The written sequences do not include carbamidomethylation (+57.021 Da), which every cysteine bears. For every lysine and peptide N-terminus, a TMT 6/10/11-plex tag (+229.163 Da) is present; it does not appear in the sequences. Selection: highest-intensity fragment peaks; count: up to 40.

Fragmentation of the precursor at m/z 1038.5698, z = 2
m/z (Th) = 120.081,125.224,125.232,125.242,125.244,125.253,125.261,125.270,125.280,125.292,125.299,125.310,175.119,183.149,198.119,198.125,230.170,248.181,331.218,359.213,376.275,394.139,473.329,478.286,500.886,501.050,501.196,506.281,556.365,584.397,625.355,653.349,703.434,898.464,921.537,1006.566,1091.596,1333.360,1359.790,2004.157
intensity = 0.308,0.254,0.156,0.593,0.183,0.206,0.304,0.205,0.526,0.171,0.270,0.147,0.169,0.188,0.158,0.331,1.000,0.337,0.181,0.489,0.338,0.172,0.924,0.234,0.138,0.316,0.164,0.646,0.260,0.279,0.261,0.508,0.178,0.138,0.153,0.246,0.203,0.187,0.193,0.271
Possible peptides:
* EFFPLLDFAFM[Oxidation]PK | near certain, 99%
Elemental formula: C97[13C]8H152N16[15N]2O23S; Calculated mass: 2075.1208 Da; Error: +2.1 ppm; Share of listed intensity explained: 51%; Backbone bonds with an ion: 6 of 12; Source protein: Transmembrane protein 214 (TMEM214, A0A8C5AM39); Stretches of unproven order: P4-D7, F8-M11
Matched peaks:
  120.081 Imm-F
  230.170 intact tag
  331.218 a1
  359.213 b1
  376.275 y1
  473.329 y2
  478.286 a2
  506.281 b2
  556.365 y3-CH4SO
  625.355 a3
  653.349 b3
  703.434 y4-CH4SO
  921.537 y6-CH4SO
  1006.566 precursor-CH4SO(2+)
  1091.596 b7
  1359.790 y10-CH4SO

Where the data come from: Sample: Gadus morhua. Liver lysed in urea, trypsin digested, TMT 10-plex labelled, high-pH reversed-phase fractionated into 8 fractions, 2-hour nano-LC gradient, Q Exactive HF. Experimental condition: material: liver. The proteins had been digested by trypsin. Spectra were acquired by HCD fragmentation.